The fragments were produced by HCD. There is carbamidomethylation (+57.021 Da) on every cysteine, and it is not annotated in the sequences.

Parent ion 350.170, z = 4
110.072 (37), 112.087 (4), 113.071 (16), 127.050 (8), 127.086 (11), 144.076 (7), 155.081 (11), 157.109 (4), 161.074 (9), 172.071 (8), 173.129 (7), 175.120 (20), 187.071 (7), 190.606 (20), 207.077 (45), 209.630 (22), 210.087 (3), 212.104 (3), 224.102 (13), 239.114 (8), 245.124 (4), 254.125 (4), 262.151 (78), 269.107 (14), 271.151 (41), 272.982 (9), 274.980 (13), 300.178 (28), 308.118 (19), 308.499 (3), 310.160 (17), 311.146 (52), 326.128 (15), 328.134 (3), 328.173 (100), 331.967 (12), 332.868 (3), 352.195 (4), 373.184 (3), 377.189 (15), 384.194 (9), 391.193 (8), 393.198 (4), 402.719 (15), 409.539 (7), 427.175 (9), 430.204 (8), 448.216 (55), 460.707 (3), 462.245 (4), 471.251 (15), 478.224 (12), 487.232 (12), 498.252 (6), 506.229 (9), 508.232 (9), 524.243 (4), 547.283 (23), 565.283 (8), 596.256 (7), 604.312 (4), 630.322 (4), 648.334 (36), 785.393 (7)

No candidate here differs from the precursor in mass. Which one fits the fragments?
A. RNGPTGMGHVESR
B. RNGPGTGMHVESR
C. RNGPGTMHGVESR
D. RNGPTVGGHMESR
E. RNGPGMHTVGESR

RNGPGMHTVGESR, labeled E. b and y ions that find a matching peak: 6 for A, 6 for B, 7 for C, 6 for D and 11 for E.

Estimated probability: 0.90
Identified fragments: y1 (175.120), y2 (262.151), y3 (391.193), y4 (448.216), y5 (547.283), y6 (648.334), y7 (785.393), y7^2+ (393.198), y9^2+ (487.232), b2 (271.151), b3 (328.173), y1-H2O (157.109), y2-NH3 (245.124), y3-H2O (373.184), y4-H2O (430.204), y6-H2O (630.322), y7-H2O^2+ (384.194), y9-H2O^2+ (478.224), b2-NH3 (254.125), b3-H2O (310.160), b3-NH3 (311.146), b6-NH3 (596.256), a3 (300.178), internal-GP-CO (127.086), internal-NG-CO (144.076), internal-GP (155.081), internal-NG (172.071), internal-GE (187.071), internal-GPG (212.104), internal-HT (239.114), internal-MH (269.107), internal-GMH (326.128), internal-GMHT (427.175), imm H (110.072), imm R-NH3 (112.087)